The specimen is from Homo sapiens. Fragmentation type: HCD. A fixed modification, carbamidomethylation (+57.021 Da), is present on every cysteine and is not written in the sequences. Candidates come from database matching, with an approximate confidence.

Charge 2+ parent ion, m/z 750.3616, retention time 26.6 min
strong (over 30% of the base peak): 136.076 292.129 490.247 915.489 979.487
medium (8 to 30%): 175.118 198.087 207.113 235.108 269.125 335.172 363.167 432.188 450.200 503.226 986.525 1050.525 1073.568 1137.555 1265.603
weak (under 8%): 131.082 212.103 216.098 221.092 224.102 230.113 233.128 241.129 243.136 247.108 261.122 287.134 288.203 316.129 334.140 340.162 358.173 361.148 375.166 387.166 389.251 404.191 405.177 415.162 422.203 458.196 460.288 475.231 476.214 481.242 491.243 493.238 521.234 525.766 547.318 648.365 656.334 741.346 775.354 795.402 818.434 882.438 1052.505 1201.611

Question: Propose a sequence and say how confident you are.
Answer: AYGASAPSM(+15.99)TSATLR (confidence 99%)

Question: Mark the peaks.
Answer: 136.076 imm(Y); 175.118 y1+; 198.087 internal-GAS-H2O; 207.113 a2+; 212.103 internal-ASA-H2O; 216.098 internal-GAS; 221.092 internal-YG; 230.113 internal-ASA; 235.108 b2+; 287.134 internal-GASA; 288.203 y2+; 292.129 b3+; 335.172 a4+; 363.167 b4+; 389.251 y3+; 422.203 a5+; 432.188 b5-H2O+; 450.200 b5+; 460.288 y4+; 481.242 y9-H2O++; 490.247 y9++; 493.238 a6+; 503.226 b6-H2O+; 521.234 b6+; 525.766 y10++; 547.318 y5+; 648.365 y6+; 795.402 y7+; 818.434 y8-CH4SO+; 882.438 y8+; 915.489 y9-CH4SO+; 979.487 y9+; 986.525 y10-CH4SO+; 1050.525 y10+; 1137.555 y11+; 1201.611 y13-CH4SO+

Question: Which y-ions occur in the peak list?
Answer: y1, y2, y3, y4, y5, y6, y7, y8, y9, y10 and y11.

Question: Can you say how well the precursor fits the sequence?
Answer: By calculation the m/z is 750.3616, which means an error of 0.0 ppm.

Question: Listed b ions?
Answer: b2, b3, b4, b5 and b6.